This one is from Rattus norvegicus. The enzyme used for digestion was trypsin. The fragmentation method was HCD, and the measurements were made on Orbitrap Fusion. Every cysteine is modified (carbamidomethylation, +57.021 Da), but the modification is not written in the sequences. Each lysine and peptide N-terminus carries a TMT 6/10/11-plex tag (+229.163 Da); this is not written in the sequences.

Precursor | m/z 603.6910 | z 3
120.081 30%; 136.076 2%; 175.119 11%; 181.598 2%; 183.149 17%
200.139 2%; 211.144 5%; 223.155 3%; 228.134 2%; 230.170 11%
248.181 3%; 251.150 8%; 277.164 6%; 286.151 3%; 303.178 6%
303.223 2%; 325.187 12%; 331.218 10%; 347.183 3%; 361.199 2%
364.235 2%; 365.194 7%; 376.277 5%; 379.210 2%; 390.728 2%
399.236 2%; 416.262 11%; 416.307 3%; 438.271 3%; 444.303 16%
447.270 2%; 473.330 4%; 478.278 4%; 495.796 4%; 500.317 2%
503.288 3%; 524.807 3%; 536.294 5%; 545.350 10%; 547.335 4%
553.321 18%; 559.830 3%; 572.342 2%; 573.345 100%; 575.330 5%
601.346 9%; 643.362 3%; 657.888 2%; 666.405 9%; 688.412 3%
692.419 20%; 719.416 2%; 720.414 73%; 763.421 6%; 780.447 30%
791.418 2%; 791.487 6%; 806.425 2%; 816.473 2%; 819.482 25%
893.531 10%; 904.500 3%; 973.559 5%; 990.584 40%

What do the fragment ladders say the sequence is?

A neutral mass of 1808.051 Da follows from the precursor at m/z 603.6910 with charge 3+.

y ladder from the C-terminus, baseline water + proton = 19.018:
y1 175.119: +156.101 = R
y2 303.178: +128.059 = Q
y3 416.262: +113.084 = L/I
y4 553.321: +137.059 = H
y5 666.405: +113.084 = L/I
y6 780.447: +114.042 = N
y7 893.531: +113.084 = L/I
y8 990.584: +97.053 = P
What remains between the final y ion and the whole peptide (MH+)? 818.47 = a stretch of undetermined residues

b fragments, read from the N-terminus, starting with one proton (1.007):
b1 331.218: +330.211 = T with the terminal +229.16
b2 444.303: +113.085 = L/I
b3 573.345: +129.042 = E
b4 720.414: +147.069 = F
b5 819.482: +99.068 = V

Match = TLEFVPINLHLQR, mass (calc.) = 1808.051 Da. The masses do not tell L from I, so that choice is not read from the ladders.

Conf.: secure
Peaks accounted for:
Imm-F: 120.081
y1: 175.119
int(PI-CO): 183.149
int(IN-CO): 200.139
int(PI): 211.144
int(LH-CO): 223.155
int(IN): 228.134
cleaved tag: 230.170
int(LH): 251.150
y4++: 277.164
y2-NH3: 286.151
y2: 303.178
a1: 303.223
int(PIN): 325.187
b1: 331.218
int(LHL): 364.235
int(NLH): 365.194
int(HLQ): 379.210
y6++: 390.728
y3-NH3: 399.236
y3: 416.262
a2: 416.307
int(PINL): 438.271
b2: 444.303
y7++: 447.270
int(INLH): 478.278
y8++: 495.796
y4-NH3: 536.294
a3: 545.350
y4: 553.321
b3: 573.345
int(PINLH): 575.330
y5: 666.405
int(PINLHL): 688.412
a4: 692.419
b4: 720.414
y6-NH3: 763.421
y6: 780.447
a5: 791.487
b5: 819.482
y7: 893.531
y8-NH3: 973.559
y8: 990.584